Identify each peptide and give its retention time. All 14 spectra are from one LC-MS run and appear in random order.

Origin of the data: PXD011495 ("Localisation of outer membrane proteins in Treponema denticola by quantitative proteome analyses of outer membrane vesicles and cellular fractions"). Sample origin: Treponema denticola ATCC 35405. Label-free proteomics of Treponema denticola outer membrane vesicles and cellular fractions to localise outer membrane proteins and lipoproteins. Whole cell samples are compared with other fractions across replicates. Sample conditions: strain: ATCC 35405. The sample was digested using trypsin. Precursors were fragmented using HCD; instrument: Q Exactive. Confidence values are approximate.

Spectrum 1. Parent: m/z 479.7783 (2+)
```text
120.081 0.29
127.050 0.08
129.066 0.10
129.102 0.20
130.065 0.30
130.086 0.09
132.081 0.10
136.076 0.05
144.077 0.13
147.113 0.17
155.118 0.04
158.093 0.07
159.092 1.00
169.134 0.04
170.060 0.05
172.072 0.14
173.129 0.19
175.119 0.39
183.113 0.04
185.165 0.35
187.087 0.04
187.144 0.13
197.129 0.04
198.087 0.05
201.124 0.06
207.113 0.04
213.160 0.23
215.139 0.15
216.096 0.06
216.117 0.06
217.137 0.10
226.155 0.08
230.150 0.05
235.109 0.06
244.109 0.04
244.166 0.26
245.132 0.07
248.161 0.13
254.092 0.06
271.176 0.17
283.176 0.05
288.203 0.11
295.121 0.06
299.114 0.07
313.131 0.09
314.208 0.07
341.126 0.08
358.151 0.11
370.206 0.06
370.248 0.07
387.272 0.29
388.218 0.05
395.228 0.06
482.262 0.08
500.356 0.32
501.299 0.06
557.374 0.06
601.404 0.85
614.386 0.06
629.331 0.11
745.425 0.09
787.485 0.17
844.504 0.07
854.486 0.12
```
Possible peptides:
#1 NGWTIVIR [0.99]
Identified fragments: 144.077 a2; 158.093 y1-NH3; 159.092 imm. W; 172.072 b2; 175.119 y1; 185.165 internal IV-CO; 187.144 internal TI-CO; 197.129 internal TI-H2O; 213.160 internal IV; 215.139 internal TI; 244.109 internal GW; 271.176 y2-NH3; 288.203 y2; 314.208 internal TIV; 341.126 b3-NH3; 358.151 b3; 370.248 y3-NH3; 387.272 y3; 500.356 y4; 601.404 y5; 787.485 y6; 844.504 y7
tR = 65.5 min

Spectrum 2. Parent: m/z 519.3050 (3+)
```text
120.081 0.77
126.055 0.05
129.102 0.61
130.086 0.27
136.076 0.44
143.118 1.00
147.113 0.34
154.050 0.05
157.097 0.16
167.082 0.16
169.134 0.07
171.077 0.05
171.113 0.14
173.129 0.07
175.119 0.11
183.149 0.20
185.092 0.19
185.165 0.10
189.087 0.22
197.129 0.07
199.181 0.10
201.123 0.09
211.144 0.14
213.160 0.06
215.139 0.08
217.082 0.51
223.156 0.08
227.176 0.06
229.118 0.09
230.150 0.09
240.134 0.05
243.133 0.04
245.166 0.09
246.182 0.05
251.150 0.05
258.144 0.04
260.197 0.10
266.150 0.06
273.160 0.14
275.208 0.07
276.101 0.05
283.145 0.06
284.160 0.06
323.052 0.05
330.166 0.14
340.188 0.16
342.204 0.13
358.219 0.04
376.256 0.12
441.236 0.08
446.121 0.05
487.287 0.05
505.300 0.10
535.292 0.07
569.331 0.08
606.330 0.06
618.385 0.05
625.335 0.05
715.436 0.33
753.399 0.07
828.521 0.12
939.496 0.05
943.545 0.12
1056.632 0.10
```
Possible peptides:
#1 GISEILDLPIETKK [0.99]
Identified fragments: 129.102 y1-H2O; 130.086 y1-NH3; 143.118 a2; 147.113 y1; 171.113 b2; 230.150 a3; 240.134 b3-H2O; 258.144 b3; 275.208 y2; 330.166 internal ISE; 340.188 internal PIE; 342.204 internal ILD; 358.219 y6^2; 376.256 y3; 441.236 internal PIET; 487.287 y4-H2O; 505.300 y4; 569.331 internal PIETK; 618.385 y5; 715.436 y6; 828.521 y7; 943.545 y8; 1056.632 y9
tR = 75.7 min

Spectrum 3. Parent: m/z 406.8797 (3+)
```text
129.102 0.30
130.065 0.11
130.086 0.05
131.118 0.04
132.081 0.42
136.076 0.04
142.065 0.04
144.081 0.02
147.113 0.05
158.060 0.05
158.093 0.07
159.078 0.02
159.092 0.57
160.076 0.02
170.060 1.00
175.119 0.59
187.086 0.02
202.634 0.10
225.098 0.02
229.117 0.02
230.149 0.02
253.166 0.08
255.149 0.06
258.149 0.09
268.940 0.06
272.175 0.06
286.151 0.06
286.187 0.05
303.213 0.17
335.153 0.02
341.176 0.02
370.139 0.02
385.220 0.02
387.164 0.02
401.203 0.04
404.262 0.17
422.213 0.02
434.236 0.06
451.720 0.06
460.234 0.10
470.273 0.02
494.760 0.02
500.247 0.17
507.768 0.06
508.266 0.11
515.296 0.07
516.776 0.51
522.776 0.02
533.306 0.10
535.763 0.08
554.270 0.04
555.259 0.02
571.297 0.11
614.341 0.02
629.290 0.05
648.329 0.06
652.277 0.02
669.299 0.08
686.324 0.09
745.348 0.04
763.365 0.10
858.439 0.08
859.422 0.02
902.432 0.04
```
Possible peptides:
#1 WIRDDETKR [0.99]
Identified fragments: 158.093 y1-NH3; 159.092 imm. W; 175.119 y1; 202.634 y3^2; 230.149 internal TK; 258.149 y4-H2O^2; 272.175 a2; 286.151 b4^2; 286.187 y2-NH3; 303.213 y2; 335.153 b5-NH3^2; 385.220 internal IRD; 387.164 internal RDD; 401.203 precursor-NH3^3; 404.262 y3; 451.720 y7-NH3^2; 460.234 y7^2; 500.247 internal IRDD; 507.768 y8-H2O^2; 508.266 y8-NH3^2; 515.296 y4-H2O; 516.776 y8^2; 533.306 y4; 554.270 b4-NH3; 571.297 b4; 648.329 y5; 669.299 b5-NH3; 686.324 b5; 745.348 y6-H2O; 763.365 y6; 902.432 y7-NH3
tR = 24.0 min

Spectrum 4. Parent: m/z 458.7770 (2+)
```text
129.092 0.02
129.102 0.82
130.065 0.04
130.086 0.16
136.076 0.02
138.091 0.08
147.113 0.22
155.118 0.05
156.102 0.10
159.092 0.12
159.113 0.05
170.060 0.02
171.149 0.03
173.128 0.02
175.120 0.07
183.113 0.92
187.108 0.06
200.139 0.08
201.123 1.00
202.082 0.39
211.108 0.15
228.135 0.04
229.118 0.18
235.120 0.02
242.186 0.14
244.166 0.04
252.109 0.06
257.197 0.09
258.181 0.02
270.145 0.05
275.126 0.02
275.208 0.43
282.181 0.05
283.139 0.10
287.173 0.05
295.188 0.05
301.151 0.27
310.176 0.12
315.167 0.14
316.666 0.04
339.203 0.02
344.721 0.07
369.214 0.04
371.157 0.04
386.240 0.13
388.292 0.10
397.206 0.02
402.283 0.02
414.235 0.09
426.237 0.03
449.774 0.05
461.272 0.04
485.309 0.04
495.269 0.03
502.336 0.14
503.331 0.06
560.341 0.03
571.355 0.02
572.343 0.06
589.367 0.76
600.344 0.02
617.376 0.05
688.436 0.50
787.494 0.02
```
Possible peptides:
#1 EVVSNIKK [0.99]
Identified fragments: 129.102 y1-H2O; 130.086 y1-NH3; 147.113 y1; 159.113 internal VS-CO; 187.108 internal VS; 200.139 internal NI-CO; 201.123 a2; 202.082 internal SN; 211.108 b2-H2O; 228.135 internal NI; 229.118 b2; 242.186 internal IK; 257.197 y2-H2O; 258.181 y2-NH3; 275.208 y2; 283.139 internal VSN-H2O; 295.188 y5^2; 301.151 internal VSN; 310.176 b3-H2O; 315.167 internal SNI; 344.721 y6^2; 388.292 y3; 397.206 b4-H2O; 414.235 internal VSNI; 449.774 precursor-H2O^2; 485.309 y4-NH3; 502.336 y4; 571.355 y5-H2O; 572.343 y5-NH3; 589.367 y5; 688.436 y6
tR = 22.5 min

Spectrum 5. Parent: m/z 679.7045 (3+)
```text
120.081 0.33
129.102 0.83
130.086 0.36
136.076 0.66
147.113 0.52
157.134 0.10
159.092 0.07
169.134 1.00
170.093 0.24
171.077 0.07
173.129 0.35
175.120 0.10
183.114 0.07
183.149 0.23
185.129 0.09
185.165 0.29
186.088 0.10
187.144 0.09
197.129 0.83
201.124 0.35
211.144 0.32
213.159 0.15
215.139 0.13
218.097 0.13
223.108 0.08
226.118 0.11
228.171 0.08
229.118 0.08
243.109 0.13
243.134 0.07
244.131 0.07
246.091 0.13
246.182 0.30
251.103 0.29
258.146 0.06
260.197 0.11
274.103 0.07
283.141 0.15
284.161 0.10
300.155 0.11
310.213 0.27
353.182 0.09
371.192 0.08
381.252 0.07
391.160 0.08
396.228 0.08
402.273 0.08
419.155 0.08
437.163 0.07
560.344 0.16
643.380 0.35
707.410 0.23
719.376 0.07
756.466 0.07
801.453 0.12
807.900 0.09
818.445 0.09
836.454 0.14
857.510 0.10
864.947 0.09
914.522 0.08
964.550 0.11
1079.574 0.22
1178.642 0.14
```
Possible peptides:
#1 IPVIADSYVDKEFGTGVVK [0.99]
Identified fragments: 120.081 imm. F; 129.102 y1-H2O; 130.086 y1-NH3; 136.076 imm. Y; 147.113 y1; 173.129 y3^2; 183.149 a2; 211.144 b2; 228.171 y2-H2O; 246.182 y2; 258.146 internal TGV; 274.103 internal ADS; 300.155 internal IAD; 310.213 b3; 381.252 internal PVIA; 402.273 y4; 560.344 y6; 707.410 y7; 807.900 y15^2; 818.445 y8-H2O; 836.454 y8; 964.550 y9; 1079.574 y10; 1178.642 y11
tR = 73.0 min

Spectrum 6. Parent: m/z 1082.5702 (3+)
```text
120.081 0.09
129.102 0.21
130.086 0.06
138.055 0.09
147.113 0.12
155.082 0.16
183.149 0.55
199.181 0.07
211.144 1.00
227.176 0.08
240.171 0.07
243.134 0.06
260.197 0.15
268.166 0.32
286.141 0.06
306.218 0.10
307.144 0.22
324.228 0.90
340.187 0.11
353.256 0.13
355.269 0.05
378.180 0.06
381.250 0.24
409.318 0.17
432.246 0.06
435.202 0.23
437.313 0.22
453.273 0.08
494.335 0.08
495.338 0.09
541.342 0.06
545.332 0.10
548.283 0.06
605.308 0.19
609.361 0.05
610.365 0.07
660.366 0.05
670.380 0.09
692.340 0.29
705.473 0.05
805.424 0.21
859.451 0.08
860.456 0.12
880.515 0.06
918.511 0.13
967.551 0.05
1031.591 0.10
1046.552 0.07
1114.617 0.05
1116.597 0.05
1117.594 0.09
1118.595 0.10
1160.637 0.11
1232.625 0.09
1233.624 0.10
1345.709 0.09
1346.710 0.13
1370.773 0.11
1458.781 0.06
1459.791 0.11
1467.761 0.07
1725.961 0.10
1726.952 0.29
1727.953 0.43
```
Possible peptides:
#1 KIIADEPLSFGGTDLGM(+15.99)NPIELLLSGLGAC(+57.02)K [0.99]
Identified fragments: 120.081 imm. F; 129.102 y1-H2O; 130.086 y1-NH3; 147.113 y1; 286.141 internal DLG; 307.144 y2; 340.187 internal EPL; 355.269 b3; 378.180 y3; 432.246 b8-NH3^2; 435.202 y4; 453.273 internal PIEL; 548.283 y5; 605.308 y6; 670.380 b6; 692.340 y7; 805.424 y8; 880.515 b8; 918.511 y9; 967.551 b9; 1031.591 y10; 1114.617 b10; 1160.637 y11; 1370.773 y13
Further peaks fit a co-eluting peptide: LPILPGIIIDASVAQDLGDIK, 2+, precursor 1081.13. Ions: 211.144 b2; 260.197 y2; 324.228 b3; 437.313 b4; 545.332 y5; 859.451 y8; 1116.597 y11
tR = 82.4 min

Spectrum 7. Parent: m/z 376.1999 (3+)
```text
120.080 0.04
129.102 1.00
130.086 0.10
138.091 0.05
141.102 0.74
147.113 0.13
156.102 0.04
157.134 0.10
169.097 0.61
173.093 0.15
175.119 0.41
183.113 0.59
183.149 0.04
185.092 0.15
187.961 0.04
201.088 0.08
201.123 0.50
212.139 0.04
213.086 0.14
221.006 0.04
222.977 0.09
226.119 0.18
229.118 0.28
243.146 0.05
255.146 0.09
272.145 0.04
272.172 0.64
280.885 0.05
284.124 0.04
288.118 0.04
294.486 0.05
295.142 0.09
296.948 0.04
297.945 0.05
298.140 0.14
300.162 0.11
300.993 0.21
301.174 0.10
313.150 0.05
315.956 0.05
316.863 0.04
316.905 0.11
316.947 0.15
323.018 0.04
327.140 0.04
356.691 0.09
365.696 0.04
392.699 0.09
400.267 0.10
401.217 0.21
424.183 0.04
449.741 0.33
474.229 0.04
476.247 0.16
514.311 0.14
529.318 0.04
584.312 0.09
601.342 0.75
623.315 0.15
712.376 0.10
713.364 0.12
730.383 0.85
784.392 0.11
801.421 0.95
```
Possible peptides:
#1 LDPAESNKPR [0.99]
Identified fragments: 141.102 internal PA-CO; 169.097 internal PA; 173.093 internal AE-CO; 175.119 y1; 185.092 internal DP-CO; 201.088 internal AE; 201.123 a2; 213.086 internal DP; 229.118 b2; 243.146 internal NK; 255.146 y2-NH3; 272.172 y2; 284.124 internal DPA; 288.118 internal AES; 298.140 internal PAE; 300.162 y8^3; 301.174 y5^2; 356.691 y6-H2O^2; 365.696 y6^2; 392.699 y7-NH3^2; 400.267 y3; 401.217 y7^2; 449.741 y8^2; 514.311 y4; 584.312 y5-NH3; 601.342 y5; 712.376 y6-H2O; 713.364 y6-NH3; 730.383 y6; 784.392 y7-NH3; 801.421 y7
tR = 20.5 min

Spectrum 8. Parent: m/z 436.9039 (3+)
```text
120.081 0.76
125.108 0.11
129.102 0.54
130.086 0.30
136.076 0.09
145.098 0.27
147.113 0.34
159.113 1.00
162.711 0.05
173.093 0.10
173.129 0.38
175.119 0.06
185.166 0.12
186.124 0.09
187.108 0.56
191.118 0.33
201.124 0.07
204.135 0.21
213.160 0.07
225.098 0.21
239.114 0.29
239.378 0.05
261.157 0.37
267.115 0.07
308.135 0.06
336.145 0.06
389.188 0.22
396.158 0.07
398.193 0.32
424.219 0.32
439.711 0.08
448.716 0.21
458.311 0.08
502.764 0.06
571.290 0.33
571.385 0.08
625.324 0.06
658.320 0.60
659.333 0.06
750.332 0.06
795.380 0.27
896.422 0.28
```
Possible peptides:
#1 LSVLTHSFYGGK [0.99]
Identified fragments: 120.081 imm. F; 129.102 y1-H2O; 130.086 y1-NH3; 136.076 imm. Y; 147.113 y1; 173.129 a2; 185.166 internal VL-CO; 186.124 y2-H2O; 187.108 y2-NH3; 201.124 b2; 204.135 y2; 213.160 internal VL; 225.098 internal HS; 239.114 internal TH; 261.157 y3; 389.188 y7-H2O^2; 398.193 y7^2; 424.219 y4; 439.711 y8-H2O^2; 448.716 y8^2; 571.290 y5; 658.320 y6; 795.380 y7; 896.422 y8
tR = 54.1 min

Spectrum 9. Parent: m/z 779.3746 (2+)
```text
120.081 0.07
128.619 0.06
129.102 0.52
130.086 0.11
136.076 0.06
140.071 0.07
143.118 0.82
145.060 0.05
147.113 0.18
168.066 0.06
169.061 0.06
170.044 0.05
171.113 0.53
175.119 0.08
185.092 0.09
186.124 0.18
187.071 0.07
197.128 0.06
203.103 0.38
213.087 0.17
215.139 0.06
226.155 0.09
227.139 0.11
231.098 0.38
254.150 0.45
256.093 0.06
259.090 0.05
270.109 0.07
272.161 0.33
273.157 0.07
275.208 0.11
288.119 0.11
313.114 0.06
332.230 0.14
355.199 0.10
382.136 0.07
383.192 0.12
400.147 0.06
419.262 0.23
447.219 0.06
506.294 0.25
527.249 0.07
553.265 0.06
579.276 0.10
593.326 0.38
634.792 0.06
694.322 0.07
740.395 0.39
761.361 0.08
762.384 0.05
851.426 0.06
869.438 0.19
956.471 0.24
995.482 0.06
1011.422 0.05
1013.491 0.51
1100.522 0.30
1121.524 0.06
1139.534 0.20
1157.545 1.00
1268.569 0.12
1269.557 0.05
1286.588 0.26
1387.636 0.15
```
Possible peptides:
#1 GLTEGSGSEFSSSGKK [0.99]
Identified fragments: 120.081 imm. F; 129.102 y1-H2O; 130.086 y1-NH3; 143.118 a2; 145.060 internal GS; 147.113 y1; 169.061 internal EG-H2O; 171.113 b2; 186.124 internal GK; 187.071 internal EG; 197.128 internal LT-H2O; 203.103 internal TE-CO; 213.087 internal TE-H2O; 215.139 internal LT; 231.098 internal TE; 254.150 b3-H2O; 270.109 internal TEG-H2O; 272.161 b3; 273.157 internal SGK; 275.208 y2; 288.119 internal TEG; 332.230 y3; 383.192 b4-H2O; 419.262 y4; 506.294 y5; 527.249 b6-H2O; 579.276 y12^2; 593.326 y6; 634.792 y13-H2O^2; 694.322 y14^2; 740.395 y7; 851.426 y8-H2O; 869.438 y8; 956.471 y9; 995.482 y10-H2O; 1013.491 y10; 1100.522 y11; 1139.534 y12-H2O; 1157.545 y12; 1268.569 y13-H2O; 1269.557 y13-NH3; 1286.588 y13; 1387.636 y14
tR = 28.4 min

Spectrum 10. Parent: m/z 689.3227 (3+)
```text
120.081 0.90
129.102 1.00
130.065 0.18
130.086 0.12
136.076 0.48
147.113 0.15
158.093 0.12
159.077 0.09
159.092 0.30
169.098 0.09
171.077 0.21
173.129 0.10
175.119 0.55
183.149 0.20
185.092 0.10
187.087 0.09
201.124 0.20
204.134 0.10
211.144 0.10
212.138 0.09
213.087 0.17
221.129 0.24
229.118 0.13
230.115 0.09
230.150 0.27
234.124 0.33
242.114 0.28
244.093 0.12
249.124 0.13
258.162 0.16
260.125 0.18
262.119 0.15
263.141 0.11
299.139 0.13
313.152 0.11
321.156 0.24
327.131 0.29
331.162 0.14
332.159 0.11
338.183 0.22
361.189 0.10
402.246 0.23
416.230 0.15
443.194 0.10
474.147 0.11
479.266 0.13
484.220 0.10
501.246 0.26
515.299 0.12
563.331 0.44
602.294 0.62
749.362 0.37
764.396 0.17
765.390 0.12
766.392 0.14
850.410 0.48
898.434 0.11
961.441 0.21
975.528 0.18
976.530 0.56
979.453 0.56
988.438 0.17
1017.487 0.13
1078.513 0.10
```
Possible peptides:
#1 TKWVDDNEVETFTYYR [0.98]
Identified fragments: 120.081 imm. F; 136.076 imm. Y; 158.093 y1-NH3; 159.092 imm. W; 175.119 y1; 201.124 internal EV-CO; 212.138 b2-H2O; 221.129 internal TF-CO; 229.118 internal EV; 230.150 b2; 244.093 internal NE; 249.124 internal TF; 321.156 y2-NH3; 338.183 y2; 416.230 b3; 474.147 internal DDNE; 484.220 y3-NH3; 501.246 y3; 515.299 b4; 602.294 y4; 749.362 y5; 850.410 y6; 961.441 y7-H2O; 979.453 y7; 988.438 b8; 1078.513 y8
tR = 66.2 min

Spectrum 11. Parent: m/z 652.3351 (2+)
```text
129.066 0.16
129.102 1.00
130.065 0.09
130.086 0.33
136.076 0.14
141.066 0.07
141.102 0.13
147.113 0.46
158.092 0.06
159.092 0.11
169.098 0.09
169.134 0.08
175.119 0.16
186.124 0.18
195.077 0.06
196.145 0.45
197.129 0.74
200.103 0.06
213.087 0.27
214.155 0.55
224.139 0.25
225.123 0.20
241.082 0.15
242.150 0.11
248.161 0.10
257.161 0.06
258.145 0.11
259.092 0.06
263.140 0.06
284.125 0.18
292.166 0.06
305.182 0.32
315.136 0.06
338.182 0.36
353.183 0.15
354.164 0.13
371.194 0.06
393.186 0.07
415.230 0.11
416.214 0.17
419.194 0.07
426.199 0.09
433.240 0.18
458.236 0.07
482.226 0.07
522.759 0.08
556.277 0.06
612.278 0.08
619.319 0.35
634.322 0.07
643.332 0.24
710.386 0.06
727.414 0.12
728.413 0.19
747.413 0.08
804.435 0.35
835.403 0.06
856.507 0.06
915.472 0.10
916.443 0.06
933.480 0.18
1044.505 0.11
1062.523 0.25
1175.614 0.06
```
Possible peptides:
#1 QLEEGKWQGTK [0.99]
Identified fragments: 129.102 y1-H2O; 130.086 y1-NH3; 147.113 y1; 159.092 imm. W; 186.124 internal GK; 214.155 a2; 224.139 b2-H2O; 225.123 b2-NH3; 241.082 internal EE-H2O; 242.150 b2; 248.161 y2; 259.092 internal EE; 305.182 y3; 353.183 b3-H2O; 354.164 b3-NH3; 371.194 b3; 415.230 y4-H2O; 416.214 y4-NH3; 433.240 y4; 458.236 y8-H2O^2; 482.226 b4-H2O; 522.759 y9-H2O^2; 619.319 y5; 643.332 precursor-H2O^2; 747.413 y6; 804.435 y7; 915.472 y8-H2O; 933.480 y8; 1044.505 y9-H2O; 1062.523 y9; 1175.614 y10
tR = 28.3 min

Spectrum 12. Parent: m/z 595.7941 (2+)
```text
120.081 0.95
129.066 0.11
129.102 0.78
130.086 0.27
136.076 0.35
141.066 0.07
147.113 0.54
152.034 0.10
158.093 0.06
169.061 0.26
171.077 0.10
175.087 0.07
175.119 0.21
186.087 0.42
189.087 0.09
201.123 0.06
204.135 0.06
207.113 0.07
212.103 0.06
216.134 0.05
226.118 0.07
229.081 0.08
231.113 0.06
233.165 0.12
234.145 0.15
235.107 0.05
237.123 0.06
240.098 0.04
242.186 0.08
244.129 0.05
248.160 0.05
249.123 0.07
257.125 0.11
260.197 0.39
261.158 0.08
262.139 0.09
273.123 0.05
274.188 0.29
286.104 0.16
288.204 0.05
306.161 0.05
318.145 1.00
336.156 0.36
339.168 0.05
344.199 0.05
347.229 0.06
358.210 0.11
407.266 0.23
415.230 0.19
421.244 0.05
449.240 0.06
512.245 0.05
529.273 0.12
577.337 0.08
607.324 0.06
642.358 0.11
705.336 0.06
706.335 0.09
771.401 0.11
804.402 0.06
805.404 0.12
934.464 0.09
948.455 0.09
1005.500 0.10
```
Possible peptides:
#1 GQAYELNGPNK [0.99]
Identified fragments: 129.102 y1-H2O; 130.086 y1-NH3; 136.076 imm. Y; 147.113 y1; 158.093 a2; 169.061 b2-NH3; 186.087 b2; 240.098 b3-NH3; 244.129 y2-NH3; 257.125 b3; 261.158 y2; 358.210 y3; 415.230 y4; 512.245 y5-NH3; 529.273 y5; 642.358 y6; 771.401 y7; 934.464 y8; 1005.500 y9
tR = 31.1 min

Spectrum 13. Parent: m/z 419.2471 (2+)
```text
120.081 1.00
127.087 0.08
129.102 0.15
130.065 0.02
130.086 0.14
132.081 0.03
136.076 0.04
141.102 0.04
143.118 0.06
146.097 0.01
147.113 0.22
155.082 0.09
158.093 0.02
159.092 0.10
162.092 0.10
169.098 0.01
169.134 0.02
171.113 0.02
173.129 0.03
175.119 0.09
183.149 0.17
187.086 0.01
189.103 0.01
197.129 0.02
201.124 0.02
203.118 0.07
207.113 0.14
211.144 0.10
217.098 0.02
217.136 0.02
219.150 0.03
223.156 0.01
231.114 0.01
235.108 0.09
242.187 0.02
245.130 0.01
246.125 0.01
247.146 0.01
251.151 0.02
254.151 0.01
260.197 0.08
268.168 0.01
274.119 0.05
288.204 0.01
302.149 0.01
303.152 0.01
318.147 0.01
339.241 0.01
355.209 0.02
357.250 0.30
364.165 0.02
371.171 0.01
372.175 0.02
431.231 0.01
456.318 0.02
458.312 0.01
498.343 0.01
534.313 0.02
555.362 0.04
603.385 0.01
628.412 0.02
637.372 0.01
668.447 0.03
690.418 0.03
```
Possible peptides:
#1 FSFVPIK [0.99]
Identified fragments: 120.081 imm. F; 129.102 y1-H2O; 130.086 y1-NH3; 147.113 y1; 169.134 internal VP-CO; 183.149 internal PI-CO; 197.129 internal VP; 207.113 a2; 211.144 internal PI; 217.098 b2-H2O; 219.150 internal FV-CO; 235.108 b2; 242.187 y2-H2O; 247.146 internal FV; 260.197 y2; 339.241 y3-H2O; 357.250 y3; 364.165 b3-H2O; 431.231 internal SFVP; 456.318 y4; 603.385 y5; 690.418 y6
tR = 67.3 min

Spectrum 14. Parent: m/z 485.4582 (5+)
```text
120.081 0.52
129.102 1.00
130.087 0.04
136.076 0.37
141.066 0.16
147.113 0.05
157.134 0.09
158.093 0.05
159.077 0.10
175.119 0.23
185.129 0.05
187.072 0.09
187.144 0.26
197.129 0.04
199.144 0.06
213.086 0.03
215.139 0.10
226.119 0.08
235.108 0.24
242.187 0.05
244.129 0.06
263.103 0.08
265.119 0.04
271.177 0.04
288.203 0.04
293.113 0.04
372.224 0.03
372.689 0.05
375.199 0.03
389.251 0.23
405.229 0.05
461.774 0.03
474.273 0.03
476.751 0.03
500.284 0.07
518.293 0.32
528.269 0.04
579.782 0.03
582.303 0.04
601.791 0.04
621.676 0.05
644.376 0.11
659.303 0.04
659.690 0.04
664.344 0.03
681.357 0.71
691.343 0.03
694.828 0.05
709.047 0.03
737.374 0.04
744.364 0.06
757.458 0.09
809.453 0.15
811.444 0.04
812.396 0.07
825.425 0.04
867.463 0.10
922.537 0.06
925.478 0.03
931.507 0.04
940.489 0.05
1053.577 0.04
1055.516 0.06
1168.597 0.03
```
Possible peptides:
#1 IADFDKNVRPDTELKYETLR [0.99]
Identified fragments: 120.081 imm. F; 136.076 imm. Y; 157.134 a2; 158.093 y1-NH3; 159.077 internal AD-CO; 175.119 y1; 185.129 b2; 187.072 internal AD; 187.144 internal TL-CO; 197.129 internal TL-H2O; 213.086 internal PD; 215.139 internal TL; 235.108 internal DF-CO; 242.187 internal LK; 244.129 internal DK; 263.103 internal DF; 265.119 internal YE-CO; 271.177 y2-NH3; 288.203 y2; 293.113 internal YE; 372.224 y3-NH3; 389.251 y3; 405.229 y6^2; 461.774 y7^2; 500.284 y4-H2O; 518.293 y4; 659.690 y16^3; 681.357 y5; 809.453 y6; 867.463 y14^2; 922.537 y7; 931.507 y15^2
tR = 55.2 min